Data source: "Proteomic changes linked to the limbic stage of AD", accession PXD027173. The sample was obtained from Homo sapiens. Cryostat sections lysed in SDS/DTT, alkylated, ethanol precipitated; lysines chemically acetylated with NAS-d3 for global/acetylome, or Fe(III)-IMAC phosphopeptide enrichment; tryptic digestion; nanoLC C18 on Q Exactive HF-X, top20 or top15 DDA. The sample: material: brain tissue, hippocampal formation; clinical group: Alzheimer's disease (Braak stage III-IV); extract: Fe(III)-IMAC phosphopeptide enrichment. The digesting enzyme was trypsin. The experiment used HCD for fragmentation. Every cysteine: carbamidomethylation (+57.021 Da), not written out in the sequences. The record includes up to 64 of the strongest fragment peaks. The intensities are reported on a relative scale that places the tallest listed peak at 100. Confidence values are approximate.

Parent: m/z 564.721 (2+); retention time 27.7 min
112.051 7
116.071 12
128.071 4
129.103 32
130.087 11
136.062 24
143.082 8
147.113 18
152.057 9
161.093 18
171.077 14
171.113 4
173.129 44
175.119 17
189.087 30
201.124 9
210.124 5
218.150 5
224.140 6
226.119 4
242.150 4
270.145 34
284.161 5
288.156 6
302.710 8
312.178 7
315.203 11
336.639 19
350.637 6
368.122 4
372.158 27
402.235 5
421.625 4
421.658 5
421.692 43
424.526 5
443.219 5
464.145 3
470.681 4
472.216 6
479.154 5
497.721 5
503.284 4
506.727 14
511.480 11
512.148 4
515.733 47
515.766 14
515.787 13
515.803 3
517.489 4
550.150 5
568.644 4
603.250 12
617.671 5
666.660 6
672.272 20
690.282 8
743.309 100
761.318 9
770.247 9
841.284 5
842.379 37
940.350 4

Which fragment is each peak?
161.093 a2; 171.077 b2-H2O; 171.113 int VA; 173.129 int TV-CO; 175.119 y1; 189.087 b2; 201.124 int TV; 270.145 b3-H2O; 288.156 b3; 312.178 y2; 336.639 y5-H3PO4++; 372.158 y6-H3PO4++; 421.692 y7-H3PO4++; 443.219 y3; 470.681 y7++; 472.216 y8-H3PO4++; 515.733 parent-H3PO4++; 603.250 y4; 672.272 y5-H3PO4; 743.309 y6-H3PO4; 770.247 y5; 841.284 y6; 842.379 y7-H3PO4; 940.350 y7

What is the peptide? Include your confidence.
1. STVAS(+79.97)CMHR, probability 99%